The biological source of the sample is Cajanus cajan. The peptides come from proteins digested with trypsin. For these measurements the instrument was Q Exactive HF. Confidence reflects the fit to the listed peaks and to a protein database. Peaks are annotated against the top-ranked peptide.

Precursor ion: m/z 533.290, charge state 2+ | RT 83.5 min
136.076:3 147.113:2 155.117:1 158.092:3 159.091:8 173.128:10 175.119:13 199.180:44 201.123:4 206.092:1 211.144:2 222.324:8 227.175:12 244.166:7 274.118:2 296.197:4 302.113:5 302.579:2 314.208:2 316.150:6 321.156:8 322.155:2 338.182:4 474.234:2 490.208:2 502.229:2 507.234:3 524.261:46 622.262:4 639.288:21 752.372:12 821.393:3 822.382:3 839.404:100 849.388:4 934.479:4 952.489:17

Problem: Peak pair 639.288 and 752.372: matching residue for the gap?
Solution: The match is leucine or isoleucine (L/I): gap 113.084, residue mass 113.084.

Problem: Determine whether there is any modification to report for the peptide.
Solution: The answer is no.

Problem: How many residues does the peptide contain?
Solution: Number of residues: 8.

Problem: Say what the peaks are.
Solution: 175.119: y1 +R, 338.182: y2 +Y, 524.261: y3 +W, 639.288: y4 +D, 752.372: y5 +I, 839.404: y6 +S, 952.489: y7 +L, 227.175: b2 +LL, 314.208: b3 +S, 158.092: y1-NH3, 321.156: y2-NH3, 507.234: y3-NH3, 622.262: y4-NH3, 821.393: y6-H2O, 822.382: y6-NH3, 934.479: y7-H2O, 296.197: b3-H2O, 199.180: a2, 173.128: internal-LS-CO, 201.123: internal-LS, 274.118: internal-DW-CO, 302.113: internal-DW, 316.150: internal-SID, 502.229: internal-SIDW, 136.076: imm. Y, 159.091: imm. W

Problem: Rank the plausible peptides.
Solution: LLSIDWYR - secure, 99%